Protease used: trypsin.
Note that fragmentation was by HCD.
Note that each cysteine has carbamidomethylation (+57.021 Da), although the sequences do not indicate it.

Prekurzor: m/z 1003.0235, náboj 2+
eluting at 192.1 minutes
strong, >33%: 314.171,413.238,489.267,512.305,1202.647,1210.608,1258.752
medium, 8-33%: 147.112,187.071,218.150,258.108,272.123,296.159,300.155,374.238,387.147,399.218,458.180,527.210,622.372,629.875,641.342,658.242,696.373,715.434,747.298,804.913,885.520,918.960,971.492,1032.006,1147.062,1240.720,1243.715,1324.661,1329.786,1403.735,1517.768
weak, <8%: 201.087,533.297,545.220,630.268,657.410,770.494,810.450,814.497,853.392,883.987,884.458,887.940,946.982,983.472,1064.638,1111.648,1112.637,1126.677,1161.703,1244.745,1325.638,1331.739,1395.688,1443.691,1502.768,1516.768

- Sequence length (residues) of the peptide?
  The peptide is 20 residues long.

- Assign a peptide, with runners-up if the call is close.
  1. DAAEASMAPPHLVLLN[+0.9840]GVAK - 0.99

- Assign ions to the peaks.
  y(1) 147.112
b(2) 187.071
y(2) 218.150
b(3) 258.108
internal-AAE 272.123
y(4) 374.238
b(4) 387.147
b(5) 458.180
y(5) 489.267
b(6)-H2O 527.210
b(6) 545.220
y(12)++ 629.875
internal-PPHLVL 657.410
b(7)-H2O 658.242
y(7) 715.434
b(8) 747.298
y(8) 814.497
y(10) 1064.638
y(11) 1161.703
y(12) 1258.752
y(13) 1329.786
b(15) 1516.768
b(15) 13C 1517.768

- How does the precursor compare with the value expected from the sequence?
  Referenced to the computed m/z of 1003.0248, the error is -1.3 ppm.

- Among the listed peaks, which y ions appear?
  y1, y2, y4, y5, y7, y8, y10, y11, y12 and y13.

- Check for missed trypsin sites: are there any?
  No site was missed.

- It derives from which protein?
  T-cell acute lymphocytic leukemia protein 1 (TAL1, P17542), residues 20 to 39.